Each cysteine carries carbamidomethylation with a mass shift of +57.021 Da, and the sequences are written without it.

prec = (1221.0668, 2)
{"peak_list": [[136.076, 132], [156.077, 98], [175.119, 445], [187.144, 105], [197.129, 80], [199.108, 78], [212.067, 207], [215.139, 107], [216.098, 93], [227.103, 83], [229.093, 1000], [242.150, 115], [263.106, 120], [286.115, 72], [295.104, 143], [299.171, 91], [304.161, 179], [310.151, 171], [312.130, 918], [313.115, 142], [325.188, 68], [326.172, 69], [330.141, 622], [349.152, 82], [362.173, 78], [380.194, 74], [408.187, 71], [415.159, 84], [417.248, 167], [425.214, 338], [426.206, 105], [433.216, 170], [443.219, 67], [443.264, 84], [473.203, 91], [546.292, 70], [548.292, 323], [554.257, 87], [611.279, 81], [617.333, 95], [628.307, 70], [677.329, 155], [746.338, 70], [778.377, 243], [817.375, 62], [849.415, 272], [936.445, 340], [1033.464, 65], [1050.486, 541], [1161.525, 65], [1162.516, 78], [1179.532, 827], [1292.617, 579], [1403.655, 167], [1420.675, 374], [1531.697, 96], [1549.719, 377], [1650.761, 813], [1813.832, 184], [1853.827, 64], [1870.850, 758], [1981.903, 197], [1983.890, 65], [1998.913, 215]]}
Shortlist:
  NNTLQGYTEQIENSATEMLER | near certain
Mods: none
Elemental formula: C100H161N29O40S
Matched intensity: 84%
Measured neutral mass: 2440.119 Da
Residues the ladder does not order: none
Fragment matches:
229.093,b2
312.130,b3-H2O
1179.532,y10
1650.761,y14
1870.850,y16
330.141,b3
1292.617,y11
1050.486,y9
175.119,y1
1549.719,y13
1420.675,y12
936.445,y8
425.214,b4-H2O
548.292,y4
849.415,y7
778.377,y6
1998.913,y17
212.067,b2-NH3
1813.832,y15
304.161,y2
1403.655,y12-NH3
417.248,y3
677.329,y5
313.115,b3-NH3
136.076,immonium Y
242.150,internal LQ
215.139,internal TL
187.144,internal TL-CO
1531.697,y13-H2O
216.098,internal NT
299.171,internal LQG
554.257,b5-NH3
349.152,internal QGY
611.279,b6-NH3
197.129,internal TL-H2O
1162.516,y10-NH3
628.307,b6
1161.525,y10-H2O
1033.464,y9-NH3
1853.827,y16-NH3
817.375,y14-NH3²⁺

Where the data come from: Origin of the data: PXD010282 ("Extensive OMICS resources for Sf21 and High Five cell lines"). Organisms in this study: Spodoptera frugiperda and Trichoplusia ni. The sample: strain: Sf21; material: cells; extract: tryptic peptides, high pH reversed-phase prefractionated; method: MaxQuant Andromeda peak list, HCD FTMS. Peptides were produced with trypsin as the protease. These are deconvoluted peaks, so an ion of higher charge, the precursor included, can appear at its 1+ m/z.